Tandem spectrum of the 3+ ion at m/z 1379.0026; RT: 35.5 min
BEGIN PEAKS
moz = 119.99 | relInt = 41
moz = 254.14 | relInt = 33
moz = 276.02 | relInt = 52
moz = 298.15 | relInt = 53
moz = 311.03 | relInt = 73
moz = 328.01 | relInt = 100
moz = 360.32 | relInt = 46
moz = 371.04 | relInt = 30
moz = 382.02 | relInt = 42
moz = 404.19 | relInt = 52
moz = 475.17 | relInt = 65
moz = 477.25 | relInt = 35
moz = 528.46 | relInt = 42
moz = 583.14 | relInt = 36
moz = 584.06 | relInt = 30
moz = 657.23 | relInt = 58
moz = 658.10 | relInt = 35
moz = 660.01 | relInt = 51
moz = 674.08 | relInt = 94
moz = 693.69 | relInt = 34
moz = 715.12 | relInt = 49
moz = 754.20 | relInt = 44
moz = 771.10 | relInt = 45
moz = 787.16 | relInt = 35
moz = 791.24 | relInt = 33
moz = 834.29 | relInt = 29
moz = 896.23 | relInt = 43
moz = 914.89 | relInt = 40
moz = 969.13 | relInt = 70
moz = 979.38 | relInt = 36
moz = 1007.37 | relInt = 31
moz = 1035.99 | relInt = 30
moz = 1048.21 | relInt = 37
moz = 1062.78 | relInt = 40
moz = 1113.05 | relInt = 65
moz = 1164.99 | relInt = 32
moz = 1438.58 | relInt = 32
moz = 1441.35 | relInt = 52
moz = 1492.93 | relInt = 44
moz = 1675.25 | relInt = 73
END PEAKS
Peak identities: 119.99 (immonium F), 276.02 (b2), 404.19 (b3), 475.17 (b4), 477.25 (y5), 674.08 (b6), 834.29 (y15(2+)), 969.13 (y18(2+)), 979.38 (y9), 1007.37 (b20(2+)), 1035.99 (b21(2+))
Candidate: FQQAQANPGEMVGALAAQSLGEPATQMTLNTFHFAGVSSK
Match probability: 60%
Runners-up: something else 40%

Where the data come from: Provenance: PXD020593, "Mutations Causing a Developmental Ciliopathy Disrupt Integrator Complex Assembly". The study covers Drosophila melanogaster and Homo sapiens. Recorded for this sample: strain: S2. The protein sample was treated with trypsin for digestion. Spectra were acquired on Orbitrap Fusion. Low-resolution MS/MS; allow 0.5 m/z on fragment masses.